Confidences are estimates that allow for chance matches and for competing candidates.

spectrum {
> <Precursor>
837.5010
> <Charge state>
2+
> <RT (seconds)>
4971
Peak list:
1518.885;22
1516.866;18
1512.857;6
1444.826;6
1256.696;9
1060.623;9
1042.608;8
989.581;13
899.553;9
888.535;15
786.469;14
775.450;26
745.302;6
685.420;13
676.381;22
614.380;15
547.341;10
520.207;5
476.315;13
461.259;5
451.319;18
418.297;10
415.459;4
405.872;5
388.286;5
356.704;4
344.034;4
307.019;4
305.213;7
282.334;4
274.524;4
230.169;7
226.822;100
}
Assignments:
451.319: y1
614.380: y2
685.420: y3
786.469: y4
899.553: y5
1256.696: y8
418.297: b1
547.341: b2
676.381: b3
775.450: b4
888.535: b5
989.581: b6
1060.623: b7
1042.608: b7-H2O
305.213: whole tag
Candidate sequences: {"[+304.2071]-LEEVLTAYK[+304.2071]": "99%"}
Mods: a TMTpro tag on the N-terminus and a TMTpro tag on K9; Elemental formula: C65[13C]14H130N12[15N]4O22; Backbone bonds with an ion: 8 of 8; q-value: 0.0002; Order not shown by the fragments: none

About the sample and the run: The peptides result from digestion with trypsin. Spectrometer: Orbitrap Fusion Lumos.